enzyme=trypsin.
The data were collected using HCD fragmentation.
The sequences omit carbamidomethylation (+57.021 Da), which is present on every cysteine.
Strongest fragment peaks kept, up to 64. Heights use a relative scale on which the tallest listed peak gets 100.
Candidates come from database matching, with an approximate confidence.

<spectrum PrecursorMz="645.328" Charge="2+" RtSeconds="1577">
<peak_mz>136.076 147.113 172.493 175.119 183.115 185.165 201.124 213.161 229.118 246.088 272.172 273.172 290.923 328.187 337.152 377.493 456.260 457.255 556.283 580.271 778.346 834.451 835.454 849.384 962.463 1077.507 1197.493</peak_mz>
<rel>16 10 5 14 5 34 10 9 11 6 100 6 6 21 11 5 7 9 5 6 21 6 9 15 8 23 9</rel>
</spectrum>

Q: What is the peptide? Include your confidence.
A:
- LVDLAYNNDPR, probability 99%

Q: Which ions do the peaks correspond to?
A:
m/z 136.076: imm(Y)
m/z 175.119: y1
m/z 185.165: a2
m/z 201.124: internal DL-CO
m/z 213.161: b2
m/z 229.118: internal DL
m/z 272.172: y2
m/z 328.187: b3
m/z 580.271: y10-NH3++
m/z 778.346: y6
m/z 849.384: y7
m/z 962.463: y8
m/z 1077.507: y9

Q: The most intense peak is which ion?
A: m/z 272.172 corresponds to y2, i.e. the last 2 residues (PR), charge 1+.

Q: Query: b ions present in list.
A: b2 and b3.